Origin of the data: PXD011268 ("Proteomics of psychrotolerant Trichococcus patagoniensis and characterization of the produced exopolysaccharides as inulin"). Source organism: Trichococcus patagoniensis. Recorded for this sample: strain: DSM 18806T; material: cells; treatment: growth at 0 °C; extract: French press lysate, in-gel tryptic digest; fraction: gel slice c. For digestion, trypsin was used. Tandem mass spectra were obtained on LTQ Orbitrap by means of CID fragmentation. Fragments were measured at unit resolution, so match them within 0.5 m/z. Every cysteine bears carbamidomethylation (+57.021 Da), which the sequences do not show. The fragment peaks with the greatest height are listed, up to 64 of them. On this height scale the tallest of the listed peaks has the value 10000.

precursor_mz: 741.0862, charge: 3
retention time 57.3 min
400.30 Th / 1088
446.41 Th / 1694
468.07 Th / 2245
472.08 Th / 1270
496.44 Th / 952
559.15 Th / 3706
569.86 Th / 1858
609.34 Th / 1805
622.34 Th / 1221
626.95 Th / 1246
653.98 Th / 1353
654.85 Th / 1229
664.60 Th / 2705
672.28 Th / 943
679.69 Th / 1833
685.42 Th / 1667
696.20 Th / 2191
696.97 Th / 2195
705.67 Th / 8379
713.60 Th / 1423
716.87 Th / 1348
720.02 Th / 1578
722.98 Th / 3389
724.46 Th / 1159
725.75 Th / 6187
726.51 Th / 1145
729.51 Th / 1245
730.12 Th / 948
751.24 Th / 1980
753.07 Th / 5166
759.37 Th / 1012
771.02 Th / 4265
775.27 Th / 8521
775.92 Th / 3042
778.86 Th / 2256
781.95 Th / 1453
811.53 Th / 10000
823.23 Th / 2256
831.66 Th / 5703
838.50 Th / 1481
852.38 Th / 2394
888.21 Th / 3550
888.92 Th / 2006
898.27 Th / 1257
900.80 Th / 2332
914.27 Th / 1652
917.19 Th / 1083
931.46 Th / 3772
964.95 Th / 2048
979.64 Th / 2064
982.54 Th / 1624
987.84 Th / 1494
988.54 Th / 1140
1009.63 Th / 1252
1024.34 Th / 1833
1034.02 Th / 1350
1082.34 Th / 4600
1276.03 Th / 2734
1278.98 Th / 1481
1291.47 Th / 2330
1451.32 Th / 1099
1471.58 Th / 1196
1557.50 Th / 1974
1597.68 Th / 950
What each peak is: 811.53 -> y7+; 725.75 -> y13++; 775.27 -> y14++; 831.66 -> y15++; 559.15 -> b6+; 672.28 -> b7+; 1082.34 -> b11+; 705.67 -> b14++; 888.21 -> b17++; 988.54 -> b19++; 1024.34 -> b20++; 716.87 -> y13-H2O++; 696.97 -> b14-H2O++; 979.64 -> b19-H2O++
Peptide call: TTTVGVIVPDVTNLFFASLAR
ID confidence: fairly confident, 90%
Not ruled out: -
Modified residues: none
Formula: C102H165N25O30
Theoretical neutral mass: 2220.2154 Da
Explained intensity: 39%
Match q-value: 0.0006
Protein's organism: Trichococcus patagoniensis
Residues the ladder does not order: T1-V6, P9-V11, T12-L14, F15-A17, S18-L19